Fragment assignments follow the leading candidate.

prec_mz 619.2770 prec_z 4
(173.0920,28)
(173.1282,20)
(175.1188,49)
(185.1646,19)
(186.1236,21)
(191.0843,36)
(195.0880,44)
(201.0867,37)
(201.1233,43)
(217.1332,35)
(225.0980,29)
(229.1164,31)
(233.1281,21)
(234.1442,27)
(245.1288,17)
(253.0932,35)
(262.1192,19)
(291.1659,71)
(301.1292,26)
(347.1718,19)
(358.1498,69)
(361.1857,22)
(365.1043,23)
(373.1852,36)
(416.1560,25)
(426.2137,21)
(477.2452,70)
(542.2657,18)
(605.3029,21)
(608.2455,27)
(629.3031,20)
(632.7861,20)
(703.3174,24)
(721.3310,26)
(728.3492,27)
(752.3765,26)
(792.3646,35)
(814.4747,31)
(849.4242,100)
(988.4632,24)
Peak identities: y2 +SK at 234.1442 | y3 +G at 291.1659 | y4 +W at 477.2452 | y5 +Q at 605.3029 | y6 +F at 752.3765 | y7 +P at 849.4242 | y10^2 +YDH at 632.7861 | b3 +YGH at 358.1498 | b5 +YS at 608.2455 | b6 +L at 721.3310 | b7 +A at 792.3646 | b6-18 at 703.3174 | internal PFQ at 373.1852 | internal YDH at 416.1560
Ranked matches:
- YGHYSLAAESMYDHPFQWGSK | confident
Intensity explained: 45%; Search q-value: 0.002; Protein: Cytochrome c oxidase, cbb3-type subunit II (fixO, A0A9W6LT53); Location: 94-114

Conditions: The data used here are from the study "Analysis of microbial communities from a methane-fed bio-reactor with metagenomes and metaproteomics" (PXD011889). Sample details: organism: bioreactor microbial community (Methylocystis, Pseudoxanthomonas, Meiothermus); treatment: methane with selenate as electron acceptor. Protease for the digest: trypsin. Acquired on Q Exactive Plus with HCD.